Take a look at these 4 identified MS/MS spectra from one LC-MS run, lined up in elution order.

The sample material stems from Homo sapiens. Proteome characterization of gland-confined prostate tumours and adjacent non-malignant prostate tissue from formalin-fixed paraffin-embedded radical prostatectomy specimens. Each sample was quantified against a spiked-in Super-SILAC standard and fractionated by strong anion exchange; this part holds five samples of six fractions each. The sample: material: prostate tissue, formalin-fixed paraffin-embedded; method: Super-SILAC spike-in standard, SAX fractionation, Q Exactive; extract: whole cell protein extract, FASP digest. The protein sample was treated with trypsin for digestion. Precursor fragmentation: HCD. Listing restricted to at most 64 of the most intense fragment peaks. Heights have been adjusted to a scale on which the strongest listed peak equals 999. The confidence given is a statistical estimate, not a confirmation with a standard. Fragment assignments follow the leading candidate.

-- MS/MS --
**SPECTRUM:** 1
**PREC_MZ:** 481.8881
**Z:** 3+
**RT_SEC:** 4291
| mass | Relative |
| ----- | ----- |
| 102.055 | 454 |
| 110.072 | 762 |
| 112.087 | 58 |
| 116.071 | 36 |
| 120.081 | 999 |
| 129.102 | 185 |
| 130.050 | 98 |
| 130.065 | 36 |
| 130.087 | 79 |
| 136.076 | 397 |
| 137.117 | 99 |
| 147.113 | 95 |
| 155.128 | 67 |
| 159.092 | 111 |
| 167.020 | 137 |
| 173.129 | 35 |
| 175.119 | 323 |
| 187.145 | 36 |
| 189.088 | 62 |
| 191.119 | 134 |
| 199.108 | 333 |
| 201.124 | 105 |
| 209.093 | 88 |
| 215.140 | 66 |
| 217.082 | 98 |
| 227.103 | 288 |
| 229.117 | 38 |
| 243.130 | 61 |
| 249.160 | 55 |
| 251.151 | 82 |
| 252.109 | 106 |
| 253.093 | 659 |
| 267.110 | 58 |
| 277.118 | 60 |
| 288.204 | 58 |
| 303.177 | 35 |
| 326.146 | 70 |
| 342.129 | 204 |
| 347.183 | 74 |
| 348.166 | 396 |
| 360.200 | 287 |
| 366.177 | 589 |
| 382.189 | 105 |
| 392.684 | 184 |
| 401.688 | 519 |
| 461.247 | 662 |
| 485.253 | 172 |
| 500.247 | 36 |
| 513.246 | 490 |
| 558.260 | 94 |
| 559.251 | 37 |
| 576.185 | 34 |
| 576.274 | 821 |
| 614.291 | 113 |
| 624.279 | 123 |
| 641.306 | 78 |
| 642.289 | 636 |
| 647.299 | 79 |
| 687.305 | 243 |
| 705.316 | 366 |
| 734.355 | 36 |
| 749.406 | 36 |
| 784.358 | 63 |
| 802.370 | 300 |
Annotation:
y1 175.119
y2 303.177
y3 360.200
y4 461.247
y5 576.274
y6 705.316
y7 802.370
y7++ 401.688
b2 253.093
b3 366.177
b4 513.246
b5 642.289
y5-H2O 558.260
y5-NH3 559.251
y6-H2O 687.305
y7-H2O 784.358
y7-H2O++ 392.684
b3-H2O 348.166
b5-H2O 624.279
a4 485.253
a5 614.291
int(DT-CO) 189.088
int(EP-CO) 199.108
int(N[+0.9840]L-CO) 201.124
int(EP-H2O) 209.093
int(DT) 217.082
int(EP) 227.103
int(N[+0.9840]L) 229.117
int(FE) 277.118
int(PED) 342.129
E immonium 102.055
H immonium 110.072
R-NH3 immonium 112.087
F immonium 120.081
Top candidate: HN[+0.9840]LFEPEDTGQR
Probability: 99%
Neutral mass: 1442.642 Da
Order taken from the database: H1-N2

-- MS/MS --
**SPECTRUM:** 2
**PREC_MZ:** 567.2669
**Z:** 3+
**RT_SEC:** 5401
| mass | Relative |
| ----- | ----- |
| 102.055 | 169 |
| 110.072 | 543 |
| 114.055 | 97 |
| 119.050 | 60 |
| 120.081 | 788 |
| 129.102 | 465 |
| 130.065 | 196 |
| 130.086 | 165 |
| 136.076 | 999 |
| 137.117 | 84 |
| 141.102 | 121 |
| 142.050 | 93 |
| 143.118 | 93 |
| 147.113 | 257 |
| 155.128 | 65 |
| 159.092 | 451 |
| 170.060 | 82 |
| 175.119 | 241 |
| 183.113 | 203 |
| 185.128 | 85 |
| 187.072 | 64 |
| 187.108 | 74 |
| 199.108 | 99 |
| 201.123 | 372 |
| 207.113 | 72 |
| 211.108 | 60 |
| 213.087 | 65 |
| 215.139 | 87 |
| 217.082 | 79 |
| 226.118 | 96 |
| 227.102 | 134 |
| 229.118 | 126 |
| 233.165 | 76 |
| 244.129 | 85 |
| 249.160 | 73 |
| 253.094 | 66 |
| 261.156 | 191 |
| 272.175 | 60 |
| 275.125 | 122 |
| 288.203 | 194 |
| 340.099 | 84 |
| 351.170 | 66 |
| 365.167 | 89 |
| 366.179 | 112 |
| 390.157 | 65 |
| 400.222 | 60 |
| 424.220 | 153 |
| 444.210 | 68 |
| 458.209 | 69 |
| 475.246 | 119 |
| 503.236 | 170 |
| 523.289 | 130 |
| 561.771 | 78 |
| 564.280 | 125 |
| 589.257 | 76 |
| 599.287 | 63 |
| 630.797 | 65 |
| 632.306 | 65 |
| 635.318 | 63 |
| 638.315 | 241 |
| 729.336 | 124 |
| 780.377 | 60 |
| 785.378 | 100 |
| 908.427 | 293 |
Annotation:
y1 147.113
y2 261.156
y3 424.220
y4 523.289
y5 638.315
y6 785.378
y9++ 599.287
b2 229.118
b3 366.179
b4 503.236
b6 729.336
b6++ 365.167
b7++ 458.209
b9++ 589.257
y1-H2O 129.102
y1-NH3 130.086
y2-NH3 244.129
b2-H2O 211.108
a2 201.123
int(PE-CO) 199.108
int(PE) 227.102
int(DH) 253.094
int(HH) 275.125
E immonium 102.055
H immonium 110.072
F immonium 120.081
Y immonium 136.076
W immonium 159.092
Top candidate: LDHHPEWFN[+0.9840]VYNK
Probability: 99%
Neutral mass: 1698.779 Da
Order taken from the database: L1-D2, P5-E6

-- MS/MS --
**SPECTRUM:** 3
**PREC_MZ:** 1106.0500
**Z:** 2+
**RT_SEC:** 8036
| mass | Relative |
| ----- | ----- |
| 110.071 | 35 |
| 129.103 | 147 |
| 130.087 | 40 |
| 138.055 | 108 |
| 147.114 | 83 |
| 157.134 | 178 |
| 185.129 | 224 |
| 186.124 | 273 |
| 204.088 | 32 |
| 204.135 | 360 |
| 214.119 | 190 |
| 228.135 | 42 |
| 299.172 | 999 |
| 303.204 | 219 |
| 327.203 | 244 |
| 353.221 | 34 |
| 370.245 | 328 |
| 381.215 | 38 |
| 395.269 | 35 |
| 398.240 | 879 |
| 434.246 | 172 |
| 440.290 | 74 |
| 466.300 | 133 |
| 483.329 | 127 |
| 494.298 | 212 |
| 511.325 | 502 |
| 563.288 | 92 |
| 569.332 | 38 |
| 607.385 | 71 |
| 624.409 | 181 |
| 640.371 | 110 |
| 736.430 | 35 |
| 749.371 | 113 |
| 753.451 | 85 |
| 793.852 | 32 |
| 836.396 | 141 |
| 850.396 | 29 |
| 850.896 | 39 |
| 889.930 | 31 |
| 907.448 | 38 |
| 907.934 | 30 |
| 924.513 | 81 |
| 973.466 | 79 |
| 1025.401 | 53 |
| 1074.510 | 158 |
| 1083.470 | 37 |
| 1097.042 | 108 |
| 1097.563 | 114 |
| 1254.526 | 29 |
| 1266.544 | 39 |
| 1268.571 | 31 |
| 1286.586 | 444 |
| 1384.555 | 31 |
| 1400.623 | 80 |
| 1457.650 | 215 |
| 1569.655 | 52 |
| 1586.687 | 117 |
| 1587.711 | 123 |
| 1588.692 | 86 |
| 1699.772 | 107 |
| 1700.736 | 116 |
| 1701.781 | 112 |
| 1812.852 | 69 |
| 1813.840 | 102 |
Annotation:
y1 147.114
y2 204.135
y3 303.204
y4 434.246
y5 563.288
y6 749.371
y7 836.396
y8 973.466
y9 1074.510
y11 1286.586
y12 1400.623
y13 1457.650
y14 1586.687
y14++ 793.852
y15 1699.772
y15++ 850.396
y16 1812.852
b2 185.129
b3 299.172
b4 398.240
b5 511.325
b6 624.409
b7 753.451
b9 924.513
y1-H2O 129.103
y1-NH3 130.087
y2-H2O 186.124
y11-H2O 1268.571
y14-NH3 1569.655
b4-NH3 381.215
b5-NH3 494.298
b6-NH3 607.385
b7-NH3 736.430
a2 157.134
a4 370.245
a5 483.329
precursor-NH3++ 1097.042
int(NV) 214.119
int(IN) 228.135
int(INV) 327.203
int(INVL) 440.290
H immonium 110.071
y15++ M+1 850.896
Top candidate: AINVLLEGNPDTHSWEMVGK picked at isotope +1
Probability: 90%
Neutral mass: 2210.085 Da (M+1 peak)
Order taken from the database: A1-I2, P10-D11

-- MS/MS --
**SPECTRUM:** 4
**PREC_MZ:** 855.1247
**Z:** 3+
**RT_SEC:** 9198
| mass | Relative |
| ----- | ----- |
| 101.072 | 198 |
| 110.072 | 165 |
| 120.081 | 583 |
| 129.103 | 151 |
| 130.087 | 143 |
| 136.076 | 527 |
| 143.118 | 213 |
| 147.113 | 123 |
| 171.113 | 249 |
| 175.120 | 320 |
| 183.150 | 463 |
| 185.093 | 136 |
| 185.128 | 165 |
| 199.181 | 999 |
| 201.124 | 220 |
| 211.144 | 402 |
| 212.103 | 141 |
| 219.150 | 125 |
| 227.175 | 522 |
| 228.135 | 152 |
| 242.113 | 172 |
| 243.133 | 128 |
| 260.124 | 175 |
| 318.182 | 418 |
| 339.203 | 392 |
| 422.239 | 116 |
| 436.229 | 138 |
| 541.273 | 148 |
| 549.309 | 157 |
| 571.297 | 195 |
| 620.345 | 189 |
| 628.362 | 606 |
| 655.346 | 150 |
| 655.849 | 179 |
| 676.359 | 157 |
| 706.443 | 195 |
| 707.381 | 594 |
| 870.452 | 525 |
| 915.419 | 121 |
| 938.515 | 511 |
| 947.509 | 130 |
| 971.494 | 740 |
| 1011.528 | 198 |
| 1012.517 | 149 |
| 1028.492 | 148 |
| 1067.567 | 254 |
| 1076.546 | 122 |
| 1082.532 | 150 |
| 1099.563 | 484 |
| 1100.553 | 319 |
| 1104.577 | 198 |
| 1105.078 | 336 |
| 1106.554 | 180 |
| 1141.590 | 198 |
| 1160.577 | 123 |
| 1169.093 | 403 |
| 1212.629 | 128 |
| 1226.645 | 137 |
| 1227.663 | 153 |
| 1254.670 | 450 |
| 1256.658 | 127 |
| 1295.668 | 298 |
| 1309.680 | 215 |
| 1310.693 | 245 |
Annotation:
y1 175.120
y3 436.229
y4 549.309
y5 620.345
y6 707.381
y7 870.452
y8 971.494
y9 1099.563
y10 1212.629
y11 1309.680
y11++ 655.346
y17++ 1011.528
y19++ 1104.577
y20++ 1169.093
b2 227.175
b10 1141.590
b10++ 571.297
b11 1254.670
b12++ 676.359
y9-NH3 1082.532
y9-H2O++ 541.273
y16-NH3++ 938.515
y18-NH3++ 1067.567
y20-NH3++ 1160.577
a2 199.181
int(LP-CO) 183.150
int(AL) 185.128
int(LP) 211.144
int(IN) 228.135
int(LE) 243.133
int(PIQ) 339.203
Q immonium 101.072
F immonium 120.081
Y immonium 136.076
y11++ M+1 655.849
y19++ M+1 1105.078
y11 M+1 1310.693
Top candidate: LLEGEESRINLPIQTYSALNFR
Probability: 99%
Neutral mass: 2562.352 Da
Order taken from the database: G4-E5, E6-N10, N20-F21